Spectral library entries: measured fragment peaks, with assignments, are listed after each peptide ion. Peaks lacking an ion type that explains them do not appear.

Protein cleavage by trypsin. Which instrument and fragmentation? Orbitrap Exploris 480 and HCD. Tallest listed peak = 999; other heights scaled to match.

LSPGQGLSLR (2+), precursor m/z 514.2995
  101.072; 44 "Imm-Q"
  173.130; 110 "a2"
  175.120; 74 "y1"
  201.124; 111 "b2"
  283.143; 63 "internal PGQ"
  328.200; 30 "y6-H2O++"
  375.237; 66 "y3"
  405.239; 45 "y8-H2O++"
  405.730; 98 "y8-NH3++"
  414.243; 999 "y8++"
  488.324; 38 "y4"
  545.344; 247 "y5"
  673.403; 133 "y6"
  713.396; 31 "y7-NH3"
  730.426; 391 "y7"
  827.481; 358 "y8"
Match confidence: firm

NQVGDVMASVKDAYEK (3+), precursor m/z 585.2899
  101.072; 280 "Imm-Q"
  102.056; 218 "Imm-E"
  129.103; 452 "y1-H2O"
  130.088; 192 "y1-NH3"
  147.114; 351 "y1"
  226.084; 377 "b2-NH3"
  243.111; 623 "b2"
  342.177; 116 "b3"
  505.763; 151 "y9++"
  510.258; 147 "y4"
  571.282; 337 "y10++"
  620.819; 248 "y11++"
  625.291; 178 "y5"
  706.844; 999 "y13++"
  753.384; 204 "y6"
  756.376; 555 "y14++"
  852.445; 121 "y7"
  939.484; 434 "y8"
  1010.524; 577 "y9"
  1141.565; 361 "y10"
Match confidence: firm